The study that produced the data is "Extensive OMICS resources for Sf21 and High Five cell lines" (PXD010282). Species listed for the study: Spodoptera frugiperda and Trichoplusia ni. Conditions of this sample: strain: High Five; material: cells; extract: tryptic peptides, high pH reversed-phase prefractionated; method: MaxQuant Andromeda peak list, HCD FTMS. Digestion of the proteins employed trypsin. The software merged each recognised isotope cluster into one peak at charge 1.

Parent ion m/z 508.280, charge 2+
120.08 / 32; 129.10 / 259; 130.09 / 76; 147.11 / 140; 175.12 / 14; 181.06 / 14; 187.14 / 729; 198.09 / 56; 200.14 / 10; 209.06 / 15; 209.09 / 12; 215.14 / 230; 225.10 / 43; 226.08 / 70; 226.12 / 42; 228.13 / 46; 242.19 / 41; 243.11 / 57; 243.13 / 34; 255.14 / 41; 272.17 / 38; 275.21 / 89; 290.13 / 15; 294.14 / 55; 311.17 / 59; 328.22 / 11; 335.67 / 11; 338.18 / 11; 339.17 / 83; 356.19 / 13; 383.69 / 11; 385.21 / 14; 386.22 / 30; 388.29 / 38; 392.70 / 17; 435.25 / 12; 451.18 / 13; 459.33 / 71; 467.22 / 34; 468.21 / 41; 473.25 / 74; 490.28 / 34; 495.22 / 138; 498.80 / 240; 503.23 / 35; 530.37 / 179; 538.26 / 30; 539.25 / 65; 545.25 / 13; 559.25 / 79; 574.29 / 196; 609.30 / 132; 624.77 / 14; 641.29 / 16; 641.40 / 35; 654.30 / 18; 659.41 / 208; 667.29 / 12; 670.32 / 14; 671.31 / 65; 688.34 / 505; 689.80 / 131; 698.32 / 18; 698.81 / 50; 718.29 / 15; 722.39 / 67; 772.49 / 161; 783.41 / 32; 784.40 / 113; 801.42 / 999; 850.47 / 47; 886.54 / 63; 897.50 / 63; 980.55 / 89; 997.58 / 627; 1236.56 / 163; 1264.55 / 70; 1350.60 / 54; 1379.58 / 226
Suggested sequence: TILNTSNPR (firm)
Modifications: none; Formula: C42H74N14O15; Calculated mass: 1014.5458 Da; Cleavages seen: 7 of 8; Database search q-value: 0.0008; From protein: Uncharacterized protein LOC113501333 (LOC113501333, A0A7E5WC01); Location: 147-155; Order taken from the database: T1-I2
What each peak is: 175.12: y1, 187.14: a2, 200.14: int LN-28, 215.14: b2, 228.13: int LN, 255.14: y2-17, 272.17: y2, 328.22: b3, 335.67: y6-18^2+, 386.22: y3, 392.70: y7-17^2+, 473.25: y4, 574.29: y5, 670.32: y6-18, 671.31: y6-17, 688.34: y6, 783.41: y7-18, 784.40: y7-17, 801.42: y7